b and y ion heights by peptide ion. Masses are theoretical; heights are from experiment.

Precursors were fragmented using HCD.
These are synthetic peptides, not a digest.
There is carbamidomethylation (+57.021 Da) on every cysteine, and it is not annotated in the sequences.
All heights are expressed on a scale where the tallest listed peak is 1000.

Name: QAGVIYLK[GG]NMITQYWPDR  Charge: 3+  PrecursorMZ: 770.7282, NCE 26
MZ = 175.12 rel = 190 ann = y1, MZ = 200.10 rel = 110 ann = b2, MZ = 356.19 rel = 160 ann = b4, MZ = 387.20 rel = 510 ann = y3
MZ = 573.28 rel = 370 ann = y4, MZ = 632.34 rel = 110 ann = b6, MZ = 736.34 rel = 360 ann = y5, MZ = 783.38 rel = 330 ann = y11 2+
MZ = 839.92 rel = 240 ann = y12 2+, MZ = 864.40 rel = 270 ann = y6, MZ = 921.45 rel = 410 ann = y13 2+, MZ = 965.45 rel = 1000 ann = y7
MZ = 978.00 rel = 420 ann = y14 2+, MZ = 1027.53 rel = 180 ann = y15 2+, MZ = 1056.04 rel = 330 ann = y16 2+, MZ = 1078.53 rel = 300 ann = y8
MZ = 1091.56 rel = 180 ann = y17 2+, MZ = 1323.61 rel = 200 ann = y10

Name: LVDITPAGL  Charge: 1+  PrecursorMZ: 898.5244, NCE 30
MZ = 189.12 rel = 20 ann = y2, MZ = 213.16 rel = 50 ann = b2, MZ = 260.16 rel = 60 ann = y3, MZ = 328.19 rel = 290 ann = b3
MZ = 357.21 rel = 1000 ann = y4, MZ = 441.27 rel = 70 ann = b4, MZ = 458.26 rel = 220 ann = y5, MZ = 542.32 rel = 140 ann = b5
MZ = 639.37 rel = 20 ann = b6, MZ = 767.43 rel = 20 ann = b8

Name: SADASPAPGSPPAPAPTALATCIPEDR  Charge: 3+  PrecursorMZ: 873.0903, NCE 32
MZ = 159.08 rel = 130 ann = b2, MZ = 175.12 rel = 640 ann = y1, MZ = 274.10 rel = 210 ann = b3, MZ = 290.15 rel = 130 ann = y2
MZ = 345.14 rel = 120 ann = b4, MZ = 432.17 rel = 200 ann = b5, MZ = 516.24 rel = 1000 ann = y4, MZ = 529.23 rel = 50 ann = b6
MZ = 600.26 rel = 260 ann = b7, MZ = 629.33 rel = 290 ann = y5, MZ = 672.33 rel = 130 ann = y12 2+, MZ = 756.38 rel = 110 ann = y14 2+
MZ = 789.36 rel = 350 ann = y6, MZ = 840.42 rel = 80 ann = y16 2+, MZ = 841.37 rel = 290 ann = b10, MZ = 888.95 rel = 510 ann = y17 2+
MZ = 890.40 rel = 690 ann = y7, MZ = 932.47 rel = 50 ann = y18 2+, MZ = 961.44 rel = 590 ann = y8, MZ = 1009.50 rel = 130 ann = y20 2+
MZ = 1074.52 rel = 370 ann = y9, MZ = 1093.55 rel = 160 ann = y22 2+, MZ = 1246.61 rel = 80 ann = y11, MZ = 1274.60 rel = 130 ann = b15
MZ = 1343.66 rel = 280 ann = y12, MZ = 1511.75 rel = 150 ann = y14

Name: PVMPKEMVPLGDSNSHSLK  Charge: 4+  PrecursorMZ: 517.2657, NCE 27
MZ = 147.11 rel = 30 ann = y1, MZ = 197.13 rel = 170 ann = b2, MZ = 260.20 rel = 10 ann = y2, MZ = 328.17 rel = 80 ann = b3
MZ = 341.68 rel = 30 ann = b6 2+, MZ = 347.23 rel = 40 ann = y3, MZ = 385.53 rel = 410 ann = y11 3+, MZ = 386.70 rel = 80 ann = y7 2+
MZ = 407.20 rel = 90 ann = b7 2+, MZ = 418.55 rel = 10 ann = y12 3+, MZ = 425.22 rel = 20 ann = b4, MZ = 444.21 rel = 20 ann = y8 2+
MZ = 456.74 rel = 160 ann = b8 2+, MZ = 472.73 rel = 130 ann = y9 2+, MZ = 484.29 rel = 20 ann = y4, MZ = 505.26 rel = 40 ann = b9 2+
MZ = 529.27 rel = 120 ann = y10 2+, MZ = 547.95 rel = 10 ann = y15 3+, MZ = 553.32 rel = 20 ann = b5, MZ = 561.81 rel = 10 ann = b10 2+
MZ = 571.32 rel = 40 ann = y5, MZ = 577.79 rel = 1000 ann = y11 2+, MZ = 580.30 rel = 70 ann = y16 3+, MZ = 623.98 rel = 100 ann = y17 3+
MZ = 627.33 rel = 50 ann = y12 2+, MZ = 647.83 rel = 20 ann = b12 2+, MZ = 657.00 rel = 20 ann = y18 3+, MZ = 682.36 rel = 40 ann = b6
MZ = 685.36 rel = 30 ann = y6, MZ = 772.39 rel = 40 ann = y7, MZ = 813.40 rel = 80 ann = b7, MZ = 869.94 rel = 20 ann = y16 2+
MZ = 887.42 rel = 30 ann = y8, MZ = 912.47 rel = 120 ann = b8, MZ = 944.44 rel = 190 ann = y9, MZ = 1057.53 rel = 50 ann = y10
MZ = 1154.58 rel = 30 ann = y11

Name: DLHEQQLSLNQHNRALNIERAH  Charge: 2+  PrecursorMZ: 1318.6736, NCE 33
MZ = 156.08 rel = 280 ann = y1, MZ = 227.11 rel = 110 ann = y2, MZ = 366.18 rel = 1000 ann = b3, MZ = 383.21 rel = 540 ann = y3
MZ = 495.22 rel = 790 ann = b4, MZ = 512.26 rel = 300 ann = y4, MZ = 623.28 rel = 460 ann = b5, MZ = 625.34 rel = 80 ann = y5
MZ = 722.35 rel = 190 ann = b12 2+, MZ = 739.38 rel = 170 ann = y6, MZ = 751.34 rel = 550 ann = b6, MZ = 864.42 rel = 270 ann = b7
MZ = 923.51 rel = 260 ann = y8, MZ = 949.48 rel = 110 ann = b16 2+, MZ = 951.45 rel = 150 ann = b8, MZ = 1063.05 rel = 200 ann = b18 2+
MZ = 1071.57 rel = 410 ann = y18 2+, MZ = 1127.57 rel = 200 ann = b19 2+, MZ = 1136.09 rel = 130 ann = y19 2+, MZ = 1178.58 rel = 100 ann = b10
MZ = 1193.65 rel = 110 ann = y10, MZ = 1205.62 rel = 160 ann = b20 2+, MZ = 1241.14 rel = 120 ann = b21 2+, MZ = 1261.16 rel = 800 ann = y21 2+

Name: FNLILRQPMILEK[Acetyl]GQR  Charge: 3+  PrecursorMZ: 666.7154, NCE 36
MZ = 175.12 rel = 350 ann = y1, MZ = 262.12 rel = 770 ann = b2, MZ = 330.18 rel = 60 ann = y5 2+, MZ = 360.20 rel = 200 ann = y3
MZ = 375.20 rel = 230 ann = b3, MZ = 443.27 rel = 140 ann = b7 2+, MZ = 530.30 rel = 400 ann = y4, MZ = 659.35 rel = 410 ann = y5
MZ = 699.39 rel = 160 ann = y11 2+, MZ = 755.93 rel = 760 ann = y12 2+, MZ = 757.47 rel = 120 ann = b6, MZ = 772.43 rel = 640 ann = y6
MZ = 812.47 rel = 770 ann = y13 2+, MZ = 869.01 rel = 1000 ann = y14 2+, MZ = 885.53 rel = 450 ann = b7, MZ = 926.04 rel = 340 ann = y15 2+
MZ = 1016.56 rel = 40 ann = y8, MZ = 1113.62 rel = 450 ann = b9, MZ = 1226.71 rel = 40 ann = b10, MZ = 1241.67 rel = 50 ann = y10

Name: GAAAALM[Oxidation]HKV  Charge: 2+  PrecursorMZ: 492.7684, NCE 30
MZ = 118.09 rel = 70 ann = y1, MZ = 129.07 rel = 470 ann = b2, MZ = 200.10 rel = 960 ann = b3, MZ = 246.18 rel = 160 ann = y2
MZ = 271.14 rel = 440 ann = b4, MZ = 342.18 rel = 180 ann = b5, MZ = 357.70 rel = 220 ann = y6 2+, MZ = 383.24 rel = 260 ann = y3
MZ = 393.22 rel = 580 ann = y7 2+, MZ = 428.74 rel = 1000 ann = y8 2+, MZ = 464.26 rel = 160 ann = y9 2+, MZ = 530.28 rel = 260 ann = y4
MZ = 643.36 rel = 360 ann = y5, MZ = 714.40 rel = 800 ann = y6, MZ = 785.43 rel = 460 ann = y7, MZ = 856.47 rel = 330 ann = y8

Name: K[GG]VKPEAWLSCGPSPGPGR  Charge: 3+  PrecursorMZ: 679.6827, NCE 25
MZ = 175.12 rel = 30 ann = y1, MZ = 232.14 rel = 10 ann = y2, MZ = 242.14 rel = 150 ann = y5 2+, MZ = 285.65 rel = 10 ann = y6 2+
MZ = 329.19 rel = 60 ann = y3, MZ = 334.18 rel = 230 ann = y7 2+, MZ = 342.21 rel = 110 ann = b2, MZ = 362.69 rel = 90 ann = y8 2+
MZ = 384.22 rel = 40 ann = b6 2+, MZ = 386.21 rel = 60 ann = y4, MZ = 442.71 rel = 230 ann = y9 2+, MZ = 470.31 rel = 30 ann = b3
MZ = 477.26 rel = 370 ann = b7 2+, MZ = 483.27 rel = 680 ann = y5, MZ = 486.22 rel = 240 ann = y10 2+, MZ = 533.81 rel = 450 ann = b8 2+
MZ = 542.76 rel = 100 ann = y11 2+, MZ = 570.30 rel = 100 ann = y6, MZ = 577.32 rel = 290 ann = b9 2+, MZ = 635.80 rel = 30 ann = y12 2+
MZ = 657.34 rel = 120 ann = b10 2+, MZ = 667.35 rel = 800 ann = y7, MZ = 671.32 rel = 40 ann = y13 2+, MZ = 685.85 rel = 190 ann = b11 2+
MZ = 696.40 rel = 30 ann = b5, MZ = 724.37 rel = 990 ann = y8, MZ = 734.37 rel = 20 ann = b12 2+, MZ = 767.44 rel = 230 ann = b6
MZ = 777.89 rel = 130 ann = b13 2+, MZ = 848.42 rel = 50 ann = y16 2+, MZ = 854.93 rel = 20 ann = b15 2+, MZ = 884.40 rel = 520 ann = y9
MZ = 953.52 rel = 470 ann = b7, MZ = 971.44 rel = 1000 ann = y10, MZ = 1066.60 rel = 280 ann = b8, MZ = 1084.52 rel = 170 ann = y11
MZ = 1153.64 rel = 140 ann = b9, MZ = 1313.67 rel = 80 ann = b10, MZ = 1370.69 rel = 90 ann = b11, MZ = 1554.77 rel = 20 ann = b13

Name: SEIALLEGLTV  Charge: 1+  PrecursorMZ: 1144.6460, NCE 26
MZ = 330.17 rel = 110 ann = b3, MZ = 401.20 rel = 280 ann = b4, MZ = 514.29 rel = 600 ann = b5, MZ = 627.37 rel = 540 ann = b6
MZ = 631.37 rel = 120 ann = y6, MZ = 744.45 rel = 100 ann = y7, MZ = 756.41 rel = 330 ann = b7, MZ = 813.44 rel = 1000 ann = b8
MZ = 926.52 rel = 450 ann = b9, MZ = 1027.57 rel = 310 ann = b10

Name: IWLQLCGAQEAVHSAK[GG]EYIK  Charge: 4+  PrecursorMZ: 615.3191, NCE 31
MZ = 147.11 rel = 80 ann = y1, MZ = 260.20 rel = 60 ann = y2, MZ = 300.17 rel = 390 ann = b2, MZ = 413.25 rel = 150 ann = b3
MZ = 423.26 rel = 40 ann = y3, MZ = 541.31 rel = 430 ann = b4, MZ = 545.29 rel = 160 ann = y8 2+, MZ = 552.30 rel = 20 ann = y4
MZ = 594.82 rel = 60 ann = y9 2+, MZ = 602.29 rel = 140 ann = y15 3+, MZ = 630.34 rel = 180 ann = y10 2+, MZ = 639.99 rel = 20 ann = y16 3+
MZ = 654.40 rel = 160 ann = b5, MZ = 694.86 rel = 360 ann = y11 2+, MZ = 720.37 rel = 20 ann = y18 3+, MZ = 758.89 rel = 320 ann = y12 2+
MZ = 782.40 rel = 30 ann = y19 3+, MZ = 794.41 rel = 210 ann = y13 2+, MZ = 822.92 rel = 1000 ann = y14 2+, MZ = 865.48 rel = 40 ann = y6
MZ = 871.45 rel = 100 ann = b7, MZ = 902.94 rel = 350 ann = y15 2+, MZ = 942.49 rel = 30 ann = b8, MZ = 952.51 rel = 160 ann = y7
MZ = 959.48 rel = 190 ann = y16 2+, MZ = 1023.51 rel = 20 ann = y17 2+, MZ = 1089.57 rel = 140 ann = y8, MZ = 1188.64 rel = 40 ann = y9
MZ = 1259.67 rel = 20 ann = y10

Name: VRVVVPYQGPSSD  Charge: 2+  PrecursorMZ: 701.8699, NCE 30
MZ = 134.04 rel = 20 ann = y1, MZ = 221.08 rel = 70 ann = y2, MZ = 256.18 rel = 20 ann = b2, MZ = 308.11 rel = 20 ann = y3
MZ = 325.72 rel = 20 ann = b6 2+, MZ = 355.25 rel = 20 ann = b3, MZ = 405.16 rel = 230 ann = y4, MZ = 454.31 rel = 150 ann = b4
MZ = 462.18 rel = 310 ann = y5, MZ = 471.28 rel = 20 ann = b8 2+, MZ = 499.79 rel = 50 ann = b9 2+, MZ = 548.32 rel = 10 ann = b10 2+
MZ = 553.38 rel = 1000 ann = b5, MZ = 590.24 rel = 120 ann = y6, MZ = 650.43 rel = 20 ann = b6, MZ = 753.30 rel = 20 ann = y7
MZ = 813.50 rel = 170 ann = b7, MZ = 850.36 rel = 430 ann = y8, MZ = 941.56 rel = 410 ann = b8, MZ = 949.43 rel = 40 ann = y9
MZ = 998.58 rel = 290 ann = b9, MZ = 1182.66 rel = 30 ann = b11

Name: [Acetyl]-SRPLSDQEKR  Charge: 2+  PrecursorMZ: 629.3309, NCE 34
MZ = 175.12 rel = 860 ann = y1, MZ = 286.15 rel = 690 ann = b2, MZ = 303.21 rel = 1000 ann = y2, MZ = 432.26 rel = 30 ann = y3
MZ = 438.23 rel = 20 ann = y7 2+, MZ = 486.76 rel = 270 ann = y8 2+, MZ = 496.29 rel = 40 ann = b4, MZ = 560.32 rel = 740 ann = y4
MZ = 564.81 rel = 30 ann = y9 2+, MZ = 583.32 rel = 50 ann = b5, MZ = 675.34 rel = 60 ann = y5, MZ = 698.35 rel = 760 ann = b6
MZ = 762.37 rel = 150 ann = y6, MZ = 826.41 rel = 80 ann = b7, MZ = 875.46 rel = 50 ann = y7, MZ = 955.45 rel = 530 ann = b8
MZ = 972.51 rel = 700 ann = y8, MZ = 1083.54 rel = 330 ann = b9

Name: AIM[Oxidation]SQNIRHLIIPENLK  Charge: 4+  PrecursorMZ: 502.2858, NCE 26
MZ = 147.11 rel = 40 ann = y1, MZ = 185.13 rel = 130 ann = b2, MZ = 300.67 rel = 170 ann = y5 2+, MZ = 332.16 rel = 30 ann = b3
MZ = 357.21 rel = 40 ann = y6 2+, MZ = 374.24 rel = 30 ann = y3, MZ = 394.21 rel = 30 ann = b10 3+, MZ = 431.91 rel = 30 ann = b11 3+
MZ = 501.95 rel = 80 ann = b13 3+, MZ = 503.28 rel = 40 ann = y4, MZ = 534.27 rel = 200 ann = b9 2+, MZ = 558.99 rel = 150 ann = y14 3+
MZ = 590.82 rel = 410 ann = b10 2+, MZ = 600.34 rel = 740 ann = y5, MZ = 608.00 rel = 1000 ann = y15 3+, MZ = 616.88 rel = 20 ann = y10 2+
MZ = 645.70 rel = 60 ann = y16 3+, MZ = 647.36 rel = 300 ann = b11 2+, MZ = 673.42 rel = 20 ann = y11 2+, MZ = 703.90 rel = 40 ann = b12 2+
MZ = 713.42 rel = 190 ann = y6, MZ = 730.44 rel = 30 ann = y12 2+, MZ = 752.43 rel = 20 ann = b13 2+, MZ = 794.47 rel = 30 ann = y13 2+
MZ = 826.50 rel = 60 ann = y7, MZ = 837.99 rel = 30 ann = y14 2+